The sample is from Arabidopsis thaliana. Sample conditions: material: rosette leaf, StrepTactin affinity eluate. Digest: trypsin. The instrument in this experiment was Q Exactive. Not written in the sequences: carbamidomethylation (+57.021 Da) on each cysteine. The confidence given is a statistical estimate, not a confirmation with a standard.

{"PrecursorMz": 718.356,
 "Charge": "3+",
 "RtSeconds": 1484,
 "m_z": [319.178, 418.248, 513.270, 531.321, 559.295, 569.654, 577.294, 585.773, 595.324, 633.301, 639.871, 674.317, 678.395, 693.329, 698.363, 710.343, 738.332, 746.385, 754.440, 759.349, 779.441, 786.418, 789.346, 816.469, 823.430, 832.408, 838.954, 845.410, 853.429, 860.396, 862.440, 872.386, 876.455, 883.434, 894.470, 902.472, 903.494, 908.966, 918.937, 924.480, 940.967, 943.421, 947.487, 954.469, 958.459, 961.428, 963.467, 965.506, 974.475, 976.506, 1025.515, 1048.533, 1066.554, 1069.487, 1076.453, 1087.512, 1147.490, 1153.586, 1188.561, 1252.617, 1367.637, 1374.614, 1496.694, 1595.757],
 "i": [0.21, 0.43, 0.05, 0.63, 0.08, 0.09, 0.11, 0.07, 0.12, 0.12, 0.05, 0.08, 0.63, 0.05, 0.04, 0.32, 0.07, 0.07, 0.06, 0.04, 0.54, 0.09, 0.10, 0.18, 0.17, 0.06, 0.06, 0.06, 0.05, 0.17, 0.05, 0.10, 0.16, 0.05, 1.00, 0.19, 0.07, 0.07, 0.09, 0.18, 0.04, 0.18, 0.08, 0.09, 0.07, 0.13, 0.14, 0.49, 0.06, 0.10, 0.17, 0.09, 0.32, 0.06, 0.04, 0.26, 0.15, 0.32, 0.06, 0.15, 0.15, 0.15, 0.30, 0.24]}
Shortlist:
#1 NLAMKVEDGETADTFIVSGR - 99%
PTMs: none; Chemical formula: C91H149N25O33S; Theoretical neutral mass: 2152.0470 Da; Share of listed intensity explained: 60%; Bond coverage: 14 of 19; Neutral mass: 2152.046 Da; Residues whose order the peaks leave open: N1-L2, A3-M4, I16-V17, S18-R20
Fragment matches: 319.178: y(3), 531.321: y(5), 678.395: y(6), 779.441: y(7), 894.470: y(8), 965.506: y(9), 1066.554: y(10), 1252.617: y(12), 1367.637: y(13), 1496.694: y(14), 1595.757: y(15), 862.440: y(16)^2, 963.467: y(18)^2, 786.418: b(7), 958.459: b(9), 1087.512: b(10), 1188.561: b(11), 1374.614: b(13), 738.332: b(14)^2, 876.455: y(8)-18, 947.487: y(9)-18, 1048.533: y(10)-18, 853.429: y(16)-18^2, 918.937: y(17)-18^2, 954.469: y(18)-18^2, 883.434: b(8)-18, 1069.487: b(10)-18, 585.773: b(11)-18^2